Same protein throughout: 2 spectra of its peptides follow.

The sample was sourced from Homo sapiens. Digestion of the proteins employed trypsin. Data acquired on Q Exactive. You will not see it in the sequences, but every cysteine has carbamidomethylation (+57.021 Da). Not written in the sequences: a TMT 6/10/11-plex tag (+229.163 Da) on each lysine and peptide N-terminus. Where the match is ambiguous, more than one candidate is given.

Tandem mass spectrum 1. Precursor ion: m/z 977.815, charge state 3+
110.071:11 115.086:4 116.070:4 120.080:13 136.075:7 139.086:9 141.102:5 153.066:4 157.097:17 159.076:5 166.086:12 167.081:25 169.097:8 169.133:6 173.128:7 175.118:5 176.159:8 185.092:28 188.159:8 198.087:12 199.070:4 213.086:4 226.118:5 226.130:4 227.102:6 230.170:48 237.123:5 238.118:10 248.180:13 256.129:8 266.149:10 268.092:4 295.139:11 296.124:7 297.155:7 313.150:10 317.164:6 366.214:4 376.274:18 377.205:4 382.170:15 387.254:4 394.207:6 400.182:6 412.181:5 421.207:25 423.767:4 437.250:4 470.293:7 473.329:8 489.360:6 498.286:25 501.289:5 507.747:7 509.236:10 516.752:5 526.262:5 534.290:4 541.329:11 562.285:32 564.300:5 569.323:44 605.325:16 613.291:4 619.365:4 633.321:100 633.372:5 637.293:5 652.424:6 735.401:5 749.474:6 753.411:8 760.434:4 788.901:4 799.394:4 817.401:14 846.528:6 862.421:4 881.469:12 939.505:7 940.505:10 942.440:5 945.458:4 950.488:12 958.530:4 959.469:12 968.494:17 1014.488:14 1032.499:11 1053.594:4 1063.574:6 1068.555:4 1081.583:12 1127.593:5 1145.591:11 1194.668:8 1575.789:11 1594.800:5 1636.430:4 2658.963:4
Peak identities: Imm-F 120.08, y1 166.09, cleaved tag 230.17, y2 237.12, internal APS-H2O 238.12, internal APS 256.13, internal PPA 266.15, internal PSQ-H2O 295.14, internal QAP 297.16, internal PSQ 313.15, b1 377.21, internal PPAQ 394.21, internal PSQS 400.18, internal PAQD 412.18, y4 421.21, b3-CH4SO 498.29, internal PPAQD 509.24, a3 534.29, b3 562.29, b4-CH4SO 569.32, a4 605.33, b4 633.32, internal PPAQDQ 637.29, b6-CH4SO 753.41, b6-H2O 799.39, b6 817.40, b7-CH4SO 881.47, y9-H3PO4 939.51, b7 945.46, b8-CH4SO 968.49, b8-H2O 1014.49, b8 1032.50, b9-CH4SO 1081.58, b10-CH4SO 1194.67, y15-H3PO4 1575.79
Putative peptide: M(ox)GQAPSQSLLPPAQDQPRS(ph)PVPSAF
Chance of being right: 99%

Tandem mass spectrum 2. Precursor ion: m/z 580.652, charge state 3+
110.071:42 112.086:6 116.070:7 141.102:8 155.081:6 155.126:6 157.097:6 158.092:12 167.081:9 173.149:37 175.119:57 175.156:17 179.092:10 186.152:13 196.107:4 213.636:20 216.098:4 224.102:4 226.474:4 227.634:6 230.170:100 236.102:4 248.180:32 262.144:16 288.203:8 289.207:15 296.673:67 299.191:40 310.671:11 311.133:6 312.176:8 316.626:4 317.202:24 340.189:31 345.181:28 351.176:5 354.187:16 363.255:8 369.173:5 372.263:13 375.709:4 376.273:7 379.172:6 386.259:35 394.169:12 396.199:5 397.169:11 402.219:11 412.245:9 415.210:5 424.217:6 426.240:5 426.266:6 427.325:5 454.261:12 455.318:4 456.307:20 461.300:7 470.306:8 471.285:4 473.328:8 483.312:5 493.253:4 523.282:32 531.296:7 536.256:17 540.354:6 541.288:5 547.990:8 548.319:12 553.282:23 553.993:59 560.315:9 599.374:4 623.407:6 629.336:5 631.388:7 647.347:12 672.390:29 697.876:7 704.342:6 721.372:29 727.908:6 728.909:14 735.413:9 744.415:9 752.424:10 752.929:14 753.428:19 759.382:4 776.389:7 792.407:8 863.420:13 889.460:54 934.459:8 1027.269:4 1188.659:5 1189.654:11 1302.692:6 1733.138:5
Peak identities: Imm-H 110.07, Imm-R-NH3 112.09, y1-NH3 158.09, y1 175.12, cleaved tag 230.17, y2 312.18, a1 369.17, internal PGSH 379.17, b1 397.17, b3++ 426.24, b5-H3PO4++ 461.30, y5-NH3 536.26, p-H3PO4+++ 547.99, y5 553.28, internal PKPA 623.41, y11++ 672.39, y7-NH3 704.34, y7 721.37, y8 792.41, y9 889.46
Putative peptide: S(ph)PKPAPAPGSHR
Chance of being right: 99%

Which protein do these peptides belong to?
Serine/arginine repetitive matrix protein 2 (SRRM2, Q9UQ35).